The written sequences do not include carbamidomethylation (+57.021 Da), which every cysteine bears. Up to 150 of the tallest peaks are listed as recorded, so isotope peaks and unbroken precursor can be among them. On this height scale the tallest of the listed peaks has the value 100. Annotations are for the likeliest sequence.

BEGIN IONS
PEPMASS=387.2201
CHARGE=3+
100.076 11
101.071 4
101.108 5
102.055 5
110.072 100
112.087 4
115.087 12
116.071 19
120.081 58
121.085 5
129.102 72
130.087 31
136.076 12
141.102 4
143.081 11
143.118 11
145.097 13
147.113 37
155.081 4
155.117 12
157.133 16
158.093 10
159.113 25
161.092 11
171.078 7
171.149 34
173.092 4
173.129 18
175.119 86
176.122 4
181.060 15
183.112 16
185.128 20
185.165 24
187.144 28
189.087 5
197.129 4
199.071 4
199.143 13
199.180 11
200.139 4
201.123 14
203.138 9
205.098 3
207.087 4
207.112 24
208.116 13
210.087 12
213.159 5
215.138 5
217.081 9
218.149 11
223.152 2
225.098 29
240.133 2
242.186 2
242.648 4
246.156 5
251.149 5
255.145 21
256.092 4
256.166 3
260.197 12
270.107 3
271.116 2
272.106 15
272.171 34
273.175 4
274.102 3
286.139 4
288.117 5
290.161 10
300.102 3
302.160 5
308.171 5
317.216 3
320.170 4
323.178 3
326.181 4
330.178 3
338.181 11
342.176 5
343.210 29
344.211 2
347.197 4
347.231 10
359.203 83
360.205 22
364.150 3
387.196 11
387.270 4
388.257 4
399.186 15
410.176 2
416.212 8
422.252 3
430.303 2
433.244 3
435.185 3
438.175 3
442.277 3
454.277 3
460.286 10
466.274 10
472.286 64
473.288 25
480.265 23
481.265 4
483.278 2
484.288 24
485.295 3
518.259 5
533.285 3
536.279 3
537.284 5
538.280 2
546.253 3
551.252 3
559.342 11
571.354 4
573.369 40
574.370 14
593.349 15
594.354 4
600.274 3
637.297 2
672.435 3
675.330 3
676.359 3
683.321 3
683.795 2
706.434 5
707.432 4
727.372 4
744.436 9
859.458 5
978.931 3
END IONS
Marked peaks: 110.072 immonium H; 129.102 y1-H2O; 120.081 immonium F; 147.113 y1; 130.087 y1-NH3; 484.288 y4; 183.112 b2-NH3; 399.186 b4-NH3; 260.197 y2; 338.181 internal-IHS; 466.274 y4-H2O; 347.231 y3; 744.436 y6; 416.212 b4; 288.117 internal-ATD; 859.458 y7; 101.108 a1; 121.085 immonium F iso1; 320.170 internal-IHS-H2O; 242.648 y4^2; 200.139 b2; 364.150 internal-TDF; 330.178 b6-NH3^2; 546.253 b5-NH3; 485.295 y4 iso1; 270.107 internal-ATD-H2O; 676.359 b6; 435.185 internal-ATDF; 242.186 y2-H2O
Sequence: KATDFIHSIK
How sure: high, 99%
Modified residues: none
Formula: C53H86N14O15
Precursor error: -1.1 ppm
Explained intensity: 28%
Bond coverage: 7 of 9
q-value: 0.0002
Observed mass: 1158.638 Da

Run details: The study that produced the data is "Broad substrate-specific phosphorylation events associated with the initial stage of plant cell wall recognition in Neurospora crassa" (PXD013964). The sample is from Neurospora crassa. Conditions of this sample: strain: FGSC 2489; genotype: wild type; medium: Vogel's salts, pre-grown on 2% sucrose; treatment: glucomannodextrins; dose: 2 mM; time: 2 minute. The digestion used trypsin. For these measurements the instrument was Q Exactive.